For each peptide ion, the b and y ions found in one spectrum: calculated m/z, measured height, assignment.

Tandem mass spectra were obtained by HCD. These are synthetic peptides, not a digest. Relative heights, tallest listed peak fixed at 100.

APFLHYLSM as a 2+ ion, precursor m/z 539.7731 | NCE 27
(150.058, 59) = y1
(169.097, 22) = b2
(237.090, 100) = y2
(316.166, 6) = b3
(350.174, 3) = y3
(365.190, 10) = b6^2+
(421.732, 10) = b7^2+
(429.250, 4) = b4
(455.728, 1) = y7^2+
(465.248, 15) = b8^2+
(504.255, 86) = y8^2+
(513.238, 4) = y4
(566.309, 18) = b5
(650.297, 13) = y5
(729.372, 35) = b6
(763.381, 11) = y6
(842.456, 61) = b7
(910.449, 36) = y7
(929.488, 31) = b8
(1007.502, 10) = y8

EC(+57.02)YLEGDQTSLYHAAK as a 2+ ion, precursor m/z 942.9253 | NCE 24
(147.113, 5) = y1
(218.150, 12) = y2
(289.187, 16) = y3
(290.081, 30) = b2
(426.246, 21) = y4
(453.144, 40) = b3
(566.228, 21) = b4
(589.309, 18) = y5
(695.271, 12) = b5
(716.857, 14) = y13^2+
(789.425, 14) = y7
(798.389, 34) = y14^2+
(867.319, 6) = b7
(878.404, 11) = y15^2+
(890.473, 19) = y8
(1018.532, 24) = y9
(1133.559, 18) = y10
(1190.580, 100) = y11
(1319.623, 81) = y12
(1432.707, 28) = y13
(1459.605, 6) = b12
(1595.770, 22) = y14
(1596.663, 12) = b13
(1667.701, 8) = b14

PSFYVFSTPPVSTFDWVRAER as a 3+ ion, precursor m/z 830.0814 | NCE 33
(175.119, 34) = y1
(185.092, 24) = b2
(332.160, 35) = b3
(408.727, 10) = y6^2+
(495.224, 29) = b4
(594.292, 10) = b5
(731.875, 13) = y12^2+
(780.402, 82) = y13^2+
(816.448, 27) = y6
(874.442, 60) = y15^2+
(947.976, 100) = y16^2+
(997.510, 44) = y17^2+
(1079.042, 20) = y18^2+
(1152.576, 9) = y19^2+
(1196.092, 8) = y20^2+

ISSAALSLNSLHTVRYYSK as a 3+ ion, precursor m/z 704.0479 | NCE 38
(147.113, 63) = y1
(199.108, 16) = y3^2+
(201.123, 100) = b2
(234.145, 22) = y2
(288.155, 9) = b3
(359.193, 14) = b4
(397.208, 13) = y3
(430.230, 27) = b5
(527.277, 12) = y8^2+
(560.271, 7) = y4
(627.336, 10) = y10^2+
(684.357, 28) = y11^2+
(716.373, 26) = y5
(740.899, 19) = y12^2+
(784.415, 63) = y13^2+
(815.441, 28) = y6
(840.957, 43) = y14^2+
(876.476, 30) = y15^2+
(911.994, 13) = y16^2+
(916.489, 63) = y7
(955.510, 17) = y17^2+
(999.026, 18) = y18^2+
(1053.548, 82) = y8
(1166.632, 22) = y9
(1253.664, 28) = y10
(1367.707, 42) = y11
(1480.791, 17) = y12
(1567.823, 22) = y13